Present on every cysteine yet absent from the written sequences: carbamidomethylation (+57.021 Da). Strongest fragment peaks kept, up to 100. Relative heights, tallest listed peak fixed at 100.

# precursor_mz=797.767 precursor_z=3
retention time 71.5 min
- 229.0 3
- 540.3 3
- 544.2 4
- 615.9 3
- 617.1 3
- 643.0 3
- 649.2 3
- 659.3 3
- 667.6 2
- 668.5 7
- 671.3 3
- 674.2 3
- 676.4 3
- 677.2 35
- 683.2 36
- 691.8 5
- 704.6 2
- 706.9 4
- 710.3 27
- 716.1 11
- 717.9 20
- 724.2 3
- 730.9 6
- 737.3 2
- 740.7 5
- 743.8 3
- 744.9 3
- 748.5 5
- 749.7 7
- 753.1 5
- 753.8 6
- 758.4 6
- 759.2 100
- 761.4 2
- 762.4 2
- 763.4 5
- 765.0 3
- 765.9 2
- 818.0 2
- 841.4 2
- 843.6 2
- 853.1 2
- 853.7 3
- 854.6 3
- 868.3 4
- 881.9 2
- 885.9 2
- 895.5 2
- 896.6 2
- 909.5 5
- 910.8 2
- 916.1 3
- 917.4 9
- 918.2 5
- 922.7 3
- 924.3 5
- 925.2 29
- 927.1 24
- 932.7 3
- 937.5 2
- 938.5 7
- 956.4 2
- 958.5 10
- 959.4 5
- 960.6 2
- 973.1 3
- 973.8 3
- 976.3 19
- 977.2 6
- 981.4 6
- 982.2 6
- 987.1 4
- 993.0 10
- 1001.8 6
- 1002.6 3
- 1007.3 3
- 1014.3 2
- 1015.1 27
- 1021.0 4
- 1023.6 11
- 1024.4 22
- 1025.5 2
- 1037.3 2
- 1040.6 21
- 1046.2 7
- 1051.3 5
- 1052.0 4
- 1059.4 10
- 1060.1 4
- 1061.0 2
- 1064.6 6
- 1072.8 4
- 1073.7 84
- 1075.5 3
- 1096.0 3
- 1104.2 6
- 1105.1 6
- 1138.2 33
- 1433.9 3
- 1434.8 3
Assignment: AIQKVFARQIYDSRGNPTVEV
Reliability: 99%
Elemental formula: C106H171N31O32; Monoisotopic mass: 2390.2706 Da; Backbone bonds with an ion: 11 of 20; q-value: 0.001; Protein's organism: Schizosaccharomyces pombe; Order taken from the database: A1-I2, Q3-K4, R8-D12, S13-N16
Peaks accounted for:
b5+ 540.3
y5+ 544.2
b18+++ 683.2
b19+++ 716.1
b12++ 717.9
b7+ 758.4
b20+++ 759.2
y15++ 853.1
y16-H2O++ 917.4
y9+ 958.5
y9+ isotope 959.4
b17++ 973.1
y17++ 976.3
b18++ 1023.6
y19++ 1104.2
b12+ 1433.9
b12+ isotope 1434.8

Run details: Taxon: Schizosaccharomyces pombe OY26. Conditions of this sample: strain: oy26; material: whole cell lysate; extract: in-gel digest with AspN. Protein digestion was performed with Asp-N. Mass spectrometer: LTQ Orbitrap Elite. Fragmentation method: CID. Fragment masses are of low resolution, good to about 0.5 m/z.